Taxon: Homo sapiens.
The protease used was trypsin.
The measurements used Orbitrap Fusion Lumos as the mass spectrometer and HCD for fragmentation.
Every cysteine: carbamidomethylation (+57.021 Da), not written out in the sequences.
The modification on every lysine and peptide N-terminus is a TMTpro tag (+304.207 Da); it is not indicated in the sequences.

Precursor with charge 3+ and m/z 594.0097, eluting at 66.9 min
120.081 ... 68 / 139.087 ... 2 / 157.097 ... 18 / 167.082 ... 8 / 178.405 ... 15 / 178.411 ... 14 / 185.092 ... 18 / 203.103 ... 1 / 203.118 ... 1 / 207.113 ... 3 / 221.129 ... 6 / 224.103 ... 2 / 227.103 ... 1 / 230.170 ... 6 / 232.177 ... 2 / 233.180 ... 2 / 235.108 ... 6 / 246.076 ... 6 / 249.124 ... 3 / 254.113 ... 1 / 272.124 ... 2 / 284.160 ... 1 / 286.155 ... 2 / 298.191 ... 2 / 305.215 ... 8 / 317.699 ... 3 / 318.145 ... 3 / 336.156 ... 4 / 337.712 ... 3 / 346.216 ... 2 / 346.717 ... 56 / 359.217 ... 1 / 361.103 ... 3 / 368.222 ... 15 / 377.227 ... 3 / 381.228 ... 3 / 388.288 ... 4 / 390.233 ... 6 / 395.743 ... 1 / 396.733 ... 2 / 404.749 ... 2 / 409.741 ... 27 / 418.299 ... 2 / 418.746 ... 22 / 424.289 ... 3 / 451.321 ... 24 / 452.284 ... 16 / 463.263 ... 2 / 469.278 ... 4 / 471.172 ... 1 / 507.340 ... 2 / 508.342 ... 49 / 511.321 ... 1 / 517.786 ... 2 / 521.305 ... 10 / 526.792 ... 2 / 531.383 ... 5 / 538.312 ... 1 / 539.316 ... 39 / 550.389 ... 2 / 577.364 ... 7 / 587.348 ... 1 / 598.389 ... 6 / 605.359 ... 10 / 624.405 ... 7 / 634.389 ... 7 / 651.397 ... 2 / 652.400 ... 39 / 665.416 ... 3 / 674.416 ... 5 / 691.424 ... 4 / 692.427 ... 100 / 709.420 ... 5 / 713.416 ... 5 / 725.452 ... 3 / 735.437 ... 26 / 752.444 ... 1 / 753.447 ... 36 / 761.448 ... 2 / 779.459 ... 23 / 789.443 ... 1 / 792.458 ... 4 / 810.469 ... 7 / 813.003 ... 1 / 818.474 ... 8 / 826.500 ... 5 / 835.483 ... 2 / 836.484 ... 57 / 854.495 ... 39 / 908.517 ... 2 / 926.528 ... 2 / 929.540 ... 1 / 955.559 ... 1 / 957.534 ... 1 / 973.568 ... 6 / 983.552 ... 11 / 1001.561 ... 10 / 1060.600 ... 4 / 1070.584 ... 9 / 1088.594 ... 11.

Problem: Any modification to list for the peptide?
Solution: None.

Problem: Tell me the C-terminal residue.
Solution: K, that is, lysine.

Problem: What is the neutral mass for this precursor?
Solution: 1779.007 Da, where the mass equals 3 times (m/z − 1.00728).

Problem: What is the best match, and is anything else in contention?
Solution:
1. FSLTTFSPSGK (high, 99%)

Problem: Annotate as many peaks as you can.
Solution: 451.321 [y1] | 508.342 [y2] | 298.191 [y3^2+] | 692.427 [y4] | 346.717 [y4^2+] | 779.459 [y5] | 390.233 [y5^2+] | 926.528 [y6] | 452.284 [b1] | 539.316 [b2] | 652.400 [b3] | 753.447 [b4] | 854.495 [b5] | 1001.561 [b6] | 1088.594 [b7] | 577.364 [y3-H2O] | 674.416 [y4-H2O] | 337.712 [y4-H2O^2+] | 761.448 [y5-H2O] | 381.228 [y5-H2O^2+] | 908.517 [y6-H2O] | 521.305 [b2-H2O] | 634.389 [b3-H2O] | 735.437 [b4-H2O] | 836.484 [b5-H2O] | 983.552 [b6-H2O] | 1070.584 [b7-H2O] | 424.289 [a1] | 511.321 [a2] | 624.405 [a3] | 725.452 [a4] | 826.500 [a5] | 973.568 [a6] | 1060.600 [a7] | 157.097 [internal SP-CO] | 167.082 [internal SP-H2O] | 185.092 [internal SP] | 203.103 [internal TT] | 207.113 [internal FS-CO] | 221.129 [internal TF-CO] | 235.108 [internal FS] | 249.124 [internal TF] | 254.113 [internal SPS-H2O] | 272.124 [internal SPS] | 318.145 [internal TFS-H2O] | 336.156 [internal TFS] | 120.081 [Imm-F] | 305.215 [whole tag]